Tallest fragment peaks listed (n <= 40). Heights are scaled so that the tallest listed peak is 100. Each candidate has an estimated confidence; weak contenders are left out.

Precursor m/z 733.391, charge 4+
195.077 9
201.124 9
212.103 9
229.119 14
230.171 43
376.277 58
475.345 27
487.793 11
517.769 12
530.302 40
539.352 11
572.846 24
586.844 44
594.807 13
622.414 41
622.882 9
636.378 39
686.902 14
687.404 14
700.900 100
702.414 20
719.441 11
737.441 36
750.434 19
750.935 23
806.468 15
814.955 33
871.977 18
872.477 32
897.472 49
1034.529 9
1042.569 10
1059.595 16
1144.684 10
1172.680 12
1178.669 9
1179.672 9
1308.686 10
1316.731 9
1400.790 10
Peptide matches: {"[+229.1629]-GRLYPWGIVEVENPGHC[+57.0215]DFVK[+229.1629]": 0.99}
Molecular formula: C129[13C]8H206N32[15N]2O35S
Theoretical neutral mass: 2929.5315 Da
Explained intensity: 85%
Protein match: Septin-4 (Septin4, P28661)
Species: Mus musculus
Precursor neutral mass: 2929.535 Da
Order not shown by the fragments: G1-Y4, P5-G7, P14-G15
Identified fragments: 201.124: internal-VE-CO | 212.103: internal-NP | 229.119: internal-VE | 230.171: cleaved tag | 376.277: y(1) | 475.345: y(2) | 517.769: y(6) 2+ | 530.302: b(7) 2+ | 539.352: b(3)-NH3 | 586.844: b(8) 2+ | 594.807: y(8) 2+ | 622.414: y(3) | 636.378: b(9) 2+ | 700.900: b(10) 2+ | 702.414: b(4)-NH3 | 719.441: b(4) | 737.441: y(4) | 750.434: b(11) 2+ | 750.935: b(11) 2+ isotope | 814.955: b(12) 2+ | 871.977: b(13) 2+ | 872.477: b(13) 2+ isotope | 897.472: y(5) | 1034.529: y(6) | 1042.569: b(7)-NH3 | 1059.595: b(7) | 1144.684: a(8) | 1172.680: b(8) | 1400.790: b(10)

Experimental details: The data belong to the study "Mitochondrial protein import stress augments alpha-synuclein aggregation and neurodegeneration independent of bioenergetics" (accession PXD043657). The sample originates from Mus musculus. Experimental condition: material: spinal cord, Triton X-100 insoluble fraction; extract: 0.5% Triton X-100 insoluble fraction. Enzyme used for proteolysis: trypsin. Mass spectrometer used: Orbitrap Fusion Lumos.